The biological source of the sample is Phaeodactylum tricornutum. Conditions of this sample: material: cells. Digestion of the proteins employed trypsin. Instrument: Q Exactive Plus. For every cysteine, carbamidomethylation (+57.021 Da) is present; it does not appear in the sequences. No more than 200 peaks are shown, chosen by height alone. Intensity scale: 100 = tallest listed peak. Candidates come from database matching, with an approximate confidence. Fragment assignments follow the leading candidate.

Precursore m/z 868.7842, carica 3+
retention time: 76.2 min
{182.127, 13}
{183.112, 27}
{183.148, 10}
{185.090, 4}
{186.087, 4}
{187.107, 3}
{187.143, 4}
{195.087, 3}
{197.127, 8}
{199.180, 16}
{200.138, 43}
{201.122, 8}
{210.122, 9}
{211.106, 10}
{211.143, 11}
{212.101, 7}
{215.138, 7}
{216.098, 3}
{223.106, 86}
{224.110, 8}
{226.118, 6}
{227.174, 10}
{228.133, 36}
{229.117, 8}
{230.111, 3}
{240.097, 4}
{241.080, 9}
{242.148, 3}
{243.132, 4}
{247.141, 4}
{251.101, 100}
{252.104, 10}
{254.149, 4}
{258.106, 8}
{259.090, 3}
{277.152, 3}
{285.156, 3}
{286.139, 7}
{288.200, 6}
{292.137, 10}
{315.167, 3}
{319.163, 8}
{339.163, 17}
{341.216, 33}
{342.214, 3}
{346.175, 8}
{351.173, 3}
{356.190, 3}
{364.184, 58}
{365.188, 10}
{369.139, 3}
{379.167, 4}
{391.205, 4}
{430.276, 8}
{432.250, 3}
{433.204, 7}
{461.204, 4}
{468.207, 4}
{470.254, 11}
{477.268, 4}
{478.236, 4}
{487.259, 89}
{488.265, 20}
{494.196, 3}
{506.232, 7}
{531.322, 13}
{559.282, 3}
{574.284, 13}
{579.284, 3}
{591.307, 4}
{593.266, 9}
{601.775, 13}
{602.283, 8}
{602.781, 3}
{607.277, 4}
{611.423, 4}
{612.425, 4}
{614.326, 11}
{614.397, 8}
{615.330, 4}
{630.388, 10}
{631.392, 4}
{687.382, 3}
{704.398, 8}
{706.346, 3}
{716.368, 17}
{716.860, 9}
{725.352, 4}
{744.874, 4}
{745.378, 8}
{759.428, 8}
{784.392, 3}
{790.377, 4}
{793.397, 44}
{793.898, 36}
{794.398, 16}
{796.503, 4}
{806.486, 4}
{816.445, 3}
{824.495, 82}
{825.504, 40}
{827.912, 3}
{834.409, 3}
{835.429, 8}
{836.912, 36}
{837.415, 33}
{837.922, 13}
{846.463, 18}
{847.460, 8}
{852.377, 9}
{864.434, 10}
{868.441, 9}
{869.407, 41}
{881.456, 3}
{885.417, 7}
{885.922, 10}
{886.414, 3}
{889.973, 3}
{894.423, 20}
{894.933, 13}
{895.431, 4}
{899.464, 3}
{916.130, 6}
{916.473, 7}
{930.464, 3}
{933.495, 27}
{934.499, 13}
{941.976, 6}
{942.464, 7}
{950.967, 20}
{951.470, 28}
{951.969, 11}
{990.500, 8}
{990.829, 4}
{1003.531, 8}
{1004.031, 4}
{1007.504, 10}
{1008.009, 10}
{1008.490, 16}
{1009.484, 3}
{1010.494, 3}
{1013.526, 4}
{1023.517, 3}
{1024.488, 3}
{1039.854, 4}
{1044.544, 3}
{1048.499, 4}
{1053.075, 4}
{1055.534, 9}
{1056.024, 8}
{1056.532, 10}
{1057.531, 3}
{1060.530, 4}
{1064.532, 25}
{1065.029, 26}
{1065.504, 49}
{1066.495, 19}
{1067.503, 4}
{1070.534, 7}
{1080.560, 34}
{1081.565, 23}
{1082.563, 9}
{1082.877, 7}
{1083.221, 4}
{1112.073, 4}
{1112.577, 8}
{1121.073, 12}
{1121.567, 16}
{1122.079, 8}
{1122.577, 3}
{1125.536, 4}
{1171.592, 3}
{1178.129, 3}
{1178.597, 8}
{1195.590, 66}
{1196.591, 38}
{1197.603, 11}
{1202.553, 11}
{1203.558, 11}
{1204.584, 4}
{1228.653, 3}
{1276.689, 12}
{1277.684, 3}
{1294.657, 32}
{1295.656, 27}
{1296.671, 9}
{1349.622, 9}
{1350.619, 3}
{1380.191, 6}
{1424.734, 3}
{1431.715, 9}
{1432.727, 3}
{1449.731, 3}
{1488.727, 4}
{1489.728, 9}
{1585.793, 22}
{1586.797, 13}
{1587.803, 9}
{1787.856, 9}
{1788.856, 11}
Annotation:
288.200 y2
430.276 y4
531.322 y5
630.388 y6
759.428 y7
846.463 y8
933.495 y9
1080.560 y10
1195.590 y11
1294.657 y12
1431.715 y13
716.368 y13^2
1488.727 y14
744.874 y14^2
1585.793 y15
793.397 y15^2
836.912 y16^2
1787.856 y17
894.423 y17^2
950.967 y18^2
1007.504 y19^2
1064.532 y20^2
1121.073 y21^2
251.101 b2
364.184 b3
477.268 b4
591.307 b5
704.398 b6
342.214 y3-17
784.392 y15-18^2
885.417 y17-18^2
885.922 y17-17^2
942.464 y18-17^2
1055.534 y20-18^2
1112.073 y21-18^2
346.175 b3-18
574.284 b5-17
827.912 b15-17^2
223.106 a2
183.112 VT-18 internal
185.090 SP internal
195.087 GH internal
199.180 LI-28 internal
200.138 IN-28 internal
201.122 VT internal
227.174 LI internal
228.133 IN internal
229.117 ID internal
277.152 YL internal
292.137 PGH internal
341.216 LIN internal
379.167 SPGH internal
391.205 PGHV internal
506.232 PGHVD internal
224.110 a2 M+1
252.104 b2 M+1
365.188 b3 M+1
631.392 y6 M+1
793.898 y15^2 M+1
794.398 y15^2 M+2
837.415 y16^2 M+1
837.922 y16^2 M+2
847.460 y8 M+1
894.933 y17^2 M+1
895.431 y17^2 M+2
934.499 y9 M+1
951.470 y18^2 M+1
951.969 y18^2 M+2
1008.009 y19^2 M+1
1065.029 y20^2 M+1
1081.565 y10 M+1
1082.563 y10 M+2
1112.577 y21-18^2 M+1
1121.567 y21^2 M+1
1196.591 y11 M+1
1197.603 y11 M+2
1295.656 y12 M+1
1296.671 y12 M+2
1432.727 y13 M+1
1586.797 y15 M+1
1587.803 y15 M+2
1788.856 y17 M+1
Candidates: {"SYLINLIDSPGHVDFSSEVTAALR": "high, 99%"}
Modified residues: none | Molecular formula: C116H182N30O38 | Share of listed intensity explained: 59% | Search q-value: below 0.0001 | Source protein: Tr-type G domain-containing protein (PTTT1_LOCUS10886, A0A8J9X1A3) | Organism: Phaeodactylum tricornutum | Measured neutral mass: 2603.331 Da